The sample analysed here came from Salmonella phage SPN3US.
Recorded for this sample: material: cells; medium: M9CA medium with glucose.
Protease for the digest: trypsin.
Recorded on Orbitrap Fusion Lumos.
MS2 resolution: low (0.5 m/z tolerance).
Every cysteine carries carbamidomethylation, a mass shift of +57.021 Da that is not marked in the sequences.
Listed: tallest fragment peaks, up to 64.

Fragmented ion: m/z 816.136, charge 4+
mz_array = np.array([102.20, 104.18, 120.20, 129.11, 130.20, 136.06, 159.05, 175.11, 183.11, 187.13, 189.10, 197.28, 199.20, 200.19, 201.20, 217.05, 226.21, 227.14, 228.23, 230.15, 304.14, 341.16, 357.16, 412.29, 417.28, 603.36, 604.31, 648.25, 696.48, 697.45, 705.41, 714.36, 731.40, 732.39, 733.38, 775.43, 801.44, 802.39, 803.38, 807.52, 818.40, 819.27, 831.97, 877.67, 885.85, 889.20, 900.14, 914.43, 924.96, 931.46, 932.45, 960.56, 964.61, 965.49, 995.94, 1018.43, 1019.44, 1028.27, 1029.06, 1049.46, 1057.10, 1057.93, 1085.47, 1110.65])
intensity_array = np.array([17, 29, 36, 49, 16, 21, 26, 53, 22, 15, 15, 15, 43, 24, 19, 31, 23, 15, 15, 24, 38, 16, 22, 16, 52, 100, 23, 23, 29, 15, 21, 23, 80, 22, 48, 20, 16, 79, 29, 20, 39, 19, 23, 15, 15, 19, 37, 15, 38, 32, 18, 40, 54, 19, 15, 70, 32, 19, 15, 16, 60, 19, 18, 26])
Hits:
* KVLAGNLFGEEDHPQYEQGMSEAQWIER - 0.99
Molecular formula: C143H213N39O47S
Theoretical neutral mass: 3260.5197 Da
Backbone bonds with an ion: 16 of 27
Protein: Putative virion structural protein 23 (SPN3US_0245, G5DEY8)
Position in protein: 65-92
Fragment ions: {"y4": 603.36, "y5": 731.40, "y6": 802.39, "y8": 1018.43, "b19 2+": 1057.10, "b17 2+": 964.61, "y1": 175.11, "y3": 417.28, "b15 2+": 818.40, "y2": 304.14, "b16 2+": 900.14, "imm(F)": 120.20, "y8 M+1": 1019.44, "y7": 931.46, "b7": 696.48, "y6 M+1": 803.38, "imm(M)": 104.18, "imm(W)": 159.05, "y5-NH3": 714.36, "y4 M+1": 604.31, "y5 M+1": 732.39, "imm(Y)": 136.06, "y7 M+1": 932.45, "b4": 412.29, "b3": 341.16, "b2": 228.23, "b7 M+1": 697.45, "y7-NH3": 914.43}